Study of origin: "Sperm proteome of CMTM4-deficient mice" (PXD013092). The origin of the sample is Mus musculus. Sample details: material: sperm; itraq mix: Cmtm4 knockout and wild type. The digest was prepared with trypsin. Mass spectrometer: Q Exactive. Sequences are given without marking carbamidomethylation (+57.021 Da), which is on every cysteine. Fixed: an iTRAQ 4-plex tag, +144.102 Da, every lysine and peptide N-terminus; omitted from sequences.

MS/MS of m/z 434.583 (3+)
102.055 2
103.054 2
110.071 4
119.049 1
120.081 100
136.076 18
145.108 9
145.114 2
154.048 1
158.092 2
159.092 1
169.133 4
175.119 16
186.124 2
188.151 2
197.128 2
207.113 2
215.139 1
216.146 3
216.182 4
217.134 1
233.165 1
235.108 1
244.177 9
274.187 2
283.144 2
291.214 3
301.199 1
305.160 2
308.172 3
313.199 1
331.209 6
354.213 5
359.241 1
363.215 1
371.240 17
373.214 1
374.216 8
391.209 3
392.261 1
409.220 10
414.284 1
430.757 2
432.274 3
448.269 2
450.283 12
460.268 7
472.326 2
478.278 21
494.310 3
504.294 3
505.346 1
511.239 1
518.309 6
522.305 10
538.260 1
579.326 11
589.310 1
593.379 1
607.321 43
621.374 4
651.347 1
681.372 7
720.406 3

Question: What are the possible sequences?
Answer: {"YTIVYFPVR": "99%"}

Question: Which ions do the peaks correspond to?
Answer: [(120.081, "F immonium"), (136.076, "Y immonium"), (371.240, "y3"), (175.119, "y1"), (409.220, "b2"), (522.305, "b3"), (145.108, "cleaved tag"), (681.372, "y5"), (518.309, "y4"), (354.213, "y3-NH3"), (169.133, "internal PV-CO"), (621.374, "b4"), (391.209, "b2-H2O"), (504.294, "b3-H2O"), (308.172, "b1"), (494.310, "a3"), (197.128, "internal PV"), (158.092, "y1-NH3"), (274.187, "y2"), (186.124, "y3²⁺"), (215.139, "internal TI"), (593.379, "a4")]

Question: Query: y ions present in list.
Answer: y1, y2, y3, y4 and y5.

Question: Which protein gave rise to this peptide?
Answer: Glutathione S-transferase P 1 (Gstp1, P19157), residues 4 to 12.

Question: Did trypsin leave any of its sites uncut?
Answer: None.

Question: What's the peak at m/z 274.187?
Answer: m/z: 274.187 | Ion: y2 | Description: the last 2 residues (VR), charge 1+